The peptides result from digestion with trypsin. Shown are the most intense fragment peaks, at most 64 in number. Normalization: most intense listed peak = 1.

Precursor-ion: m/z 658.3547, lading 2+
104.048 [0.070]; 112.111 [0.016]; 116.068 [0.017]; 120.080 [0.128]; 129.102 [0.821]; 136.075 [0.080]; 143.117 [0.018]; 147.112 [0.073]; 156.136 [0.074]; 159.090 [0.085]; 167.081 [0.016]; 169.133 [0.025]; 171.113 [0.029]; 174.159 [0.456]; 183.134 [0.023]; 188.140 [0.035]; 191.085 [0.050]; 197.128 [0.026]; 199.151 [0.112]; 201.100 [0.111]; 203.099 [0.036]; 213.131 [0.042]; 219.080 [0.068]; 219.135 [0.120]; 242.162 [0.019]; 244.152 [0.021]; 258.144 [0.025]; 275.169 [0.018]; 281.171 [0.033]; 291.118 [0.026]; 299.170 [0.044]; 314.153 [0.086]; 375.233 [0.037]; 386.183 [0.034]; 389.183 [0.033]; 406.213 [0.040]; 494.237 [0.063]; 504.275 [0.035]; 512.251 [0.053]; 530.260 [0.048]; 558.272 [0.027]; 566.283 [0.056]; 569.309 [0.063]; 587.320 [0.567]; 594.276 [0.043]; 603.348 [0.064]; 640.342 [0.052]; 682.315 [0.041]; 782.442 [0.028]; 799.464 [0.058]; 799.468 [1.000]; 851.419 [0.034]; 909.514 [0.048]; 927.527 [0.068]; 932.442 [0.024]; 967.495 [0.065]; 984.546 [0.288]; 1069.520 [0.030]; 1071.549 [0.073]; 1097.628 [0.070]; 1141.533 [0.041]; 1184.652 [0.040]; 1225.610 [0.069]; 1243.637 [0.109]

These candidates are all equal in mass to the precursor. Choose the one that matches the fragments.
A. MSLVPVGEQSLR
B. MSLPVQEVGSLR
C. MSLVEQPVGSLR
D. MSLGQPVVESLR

D

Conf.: 0.99
What each peak is:
| m/z | ion |
|---|---|
| 375.233 | y3 |
| 504.275 | y4 |
| 603.348 | y5 |
| 799.468 | y7 |
| 927.527 | y8 |
| 984.546 | y9 |
| 1097.628 | y10 |
| 1184.652 | y11 |
| 219.080 | b2 |
| 389.183 | b4 |
| 782.442 | y7-NH3 |
| 909.514 | y8-H2O |
| 314.153 | b3-H2O |
| 191.085 | a2 |
| 258.144 | int. SLG |
| 299.170 | int. LGQ |